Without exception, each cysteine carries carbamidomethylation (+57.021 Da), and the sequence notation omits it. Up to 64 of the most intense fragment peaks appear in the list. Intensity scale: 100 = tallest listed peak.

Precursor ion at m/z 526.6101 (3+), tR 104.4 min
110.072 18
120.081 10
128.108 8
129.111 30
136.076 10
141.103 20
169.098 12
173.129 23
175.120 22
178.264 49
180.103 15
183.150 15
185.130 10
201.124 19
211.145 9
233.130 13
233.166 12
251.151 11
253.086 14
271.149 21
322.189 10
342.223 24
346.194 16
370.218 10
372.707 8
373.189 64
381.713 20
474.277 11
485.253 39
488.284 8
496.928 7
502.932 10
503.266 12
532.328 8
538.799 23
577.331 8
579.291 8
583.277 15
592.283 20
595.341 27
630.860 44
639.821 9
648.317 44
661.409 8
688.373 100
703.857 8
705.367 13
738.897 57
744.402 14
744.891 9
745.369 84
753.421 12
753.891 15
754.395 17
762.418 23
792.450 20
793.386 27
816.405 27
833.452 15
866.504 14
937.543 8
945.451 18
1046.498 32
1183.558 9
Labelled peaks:
y1 +R	175.12
y2 +F	322.19
y3 +Y	485.25
y4 +Y	648.32
y5 +P	745.37
y5²⁺	373.19
y6 +A	816.41
y7 +E	945.45
y8 +T	1046.50
y9 +H	1183.56
y9²⁺	592.28
y11²⁺ +IL	705.37
y12²⁺ +P	753.89
y12³⁺	502.93
b2 +AP	169.10
b5 +ILH	532.33
b7 +TE	762.42
b7²⁺	381.71
b8 +A	833.45
y9-H2O²⁺	583.28
y10-H2O²⁺	639.82
y12-H2O²⁺	744.89
b7-H2O	744.40
b7-H2O²⁺	372.71
a2	141.10
int(PI-CO)	183.15
int(PI)	211.15
int(LH)	251.15
imm. H	110.07
imm. F	120.08
imm. Y	136.08
y12³⁺+i	503.27
y12²⁺+i	754.40
Putative peptide: APILHTEAPYYFR (0.99)
Formula: C76H108N18O19
Calculated monoisotopic mass: 1576.8038 Da
Intensity explained: 50%
Bonds covered: 11 of 12
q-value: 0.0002
Taxon: Rhizobium etli
Observed mass: 1576.808 Da
Residues whose order the peaks leave open: none

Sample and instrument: The sample was taken from Rhizobium etli CFN 42. Comparative proteomics of Rhizobium etli CFN42 grown free-living for 6 h in ammonium-succinate minimal medium versus bacteroids isolated from Phaseolus vulgaris nodules at 18 days post-inoculation. Protein profiles were used to identify condition-specific isoenzymes and to infer transcriptional regulatory networks for each state. Cells lysed in urea/CHAPS, reduced, alkylated with IAA, ethanol-precipitated, lysines chemically acetylated, trypsin-digested, SDC removed; nano-LC-MS/MS on Orbitrap, MaxQuant label-free identification. Conditions of this sample: strain: CFN42; material: bacteroids from root nodules; setting: symbiosis with Phaseolus vulgaris; time: 18 days post-inoculation. For digestion, trypsin was used. Peptides were fragmented with HCD and the spectra were recorded on LTQ.